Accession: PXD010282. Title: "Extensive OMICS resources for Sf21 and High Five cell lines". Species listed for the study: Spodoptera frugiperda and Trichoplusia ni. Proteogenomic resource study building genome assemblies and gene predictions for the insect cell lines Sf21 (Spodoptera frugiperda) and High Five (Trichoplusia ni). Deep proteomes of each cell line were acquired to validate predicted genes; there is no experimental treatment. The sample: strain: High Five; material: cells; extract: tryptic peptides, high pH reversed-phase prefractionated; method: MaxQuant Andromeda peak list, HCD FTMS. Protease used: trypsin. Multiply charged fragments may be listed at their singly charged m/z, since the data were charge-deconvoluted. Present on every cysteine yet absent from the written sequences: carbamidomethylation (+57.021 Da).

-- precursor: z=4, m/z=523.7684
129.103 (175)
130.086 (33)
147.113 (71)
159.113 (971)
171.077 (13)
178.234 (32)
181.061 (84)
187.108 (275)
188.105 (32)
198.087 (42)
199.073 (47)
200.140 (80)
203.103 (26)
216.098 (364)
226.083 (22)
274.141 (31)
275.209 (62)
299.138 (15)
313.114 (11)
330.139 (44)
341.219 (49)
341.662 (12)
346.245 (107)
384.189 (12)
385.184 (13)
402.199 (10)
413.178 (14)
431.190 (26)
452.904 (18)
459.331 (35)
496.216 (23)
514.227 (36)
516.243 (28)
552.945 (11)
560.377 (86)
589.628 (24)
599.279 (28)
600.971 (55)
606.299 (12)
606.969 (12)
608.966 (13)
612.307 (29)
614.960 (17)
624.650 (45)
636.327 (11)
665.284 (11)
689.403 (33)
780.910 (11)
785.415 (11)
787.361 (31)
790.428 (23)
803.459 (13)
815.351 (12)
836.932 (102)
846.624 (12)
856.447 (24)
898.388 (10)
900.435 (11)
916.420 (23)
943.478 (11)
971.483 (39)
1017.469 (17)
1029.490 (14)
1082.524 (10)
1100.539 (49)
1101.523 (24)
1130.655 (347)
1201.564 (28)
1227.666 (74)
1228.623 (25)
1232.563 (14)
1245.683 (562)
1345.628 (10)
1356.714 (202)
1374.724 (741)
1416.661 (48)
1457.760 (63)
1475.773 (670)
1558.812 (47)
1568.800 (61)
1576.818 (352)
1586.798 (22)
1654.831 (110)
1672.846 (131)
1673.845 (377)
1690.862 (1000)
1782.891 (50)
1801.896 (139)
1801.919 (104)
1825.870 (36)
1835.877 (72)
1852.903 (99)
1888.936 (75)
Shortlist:
  SVSQNTTEN(+0.98)GRDIETIAKK (prob. 98%)
Mods: deamidation on N9; Molecular formula: C85H146N26O35; Monoisotopic mass: 2091.0444 Da; Precursor mass error: +0.0 ppm; Explained intensity: 81%; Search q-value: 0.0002; Measured neutral mass: 2091.044 Da; Order not shown by the fragments: S1-V2, G10-E14
Assignments: 147.113 = y1, 275.209 = y2, 346.245 = y3, 459.331 = y4, 560.377 = y5, 1130.655 = y10, 1245.683 = y11, 1374.724 = y12, 1475.773 = y13, 1576.818 = y14, 1690.862 = y15, 187.108 = b2, 274.141 = b3, 402.199 = b4, 516.243 = b5, 129.103 = y1-H2O, 130.086 = y1-NH3, 1227.666 = y11-H2O, 1356.714 = y12-H2O, 1457.760 = y13-H2O, 1558.812 = y14-H2O, 1672.846 = y15-H2O, 1673.845 = y15-NH3, 836.932 = y15-H2O 2+, 1801.896 = y16-NH3, 1888.936 = y17-NH3, 384.189 = b4-H2O, 599.279 = b6-H2O, 159.113 = a2, 198.087 = internal SQ-H2O, 200.140 = internal AK, 203.103 = internal TT, 216.098 = internal SQ, 330.139 = internal SQN, 431.190 = internal SQNT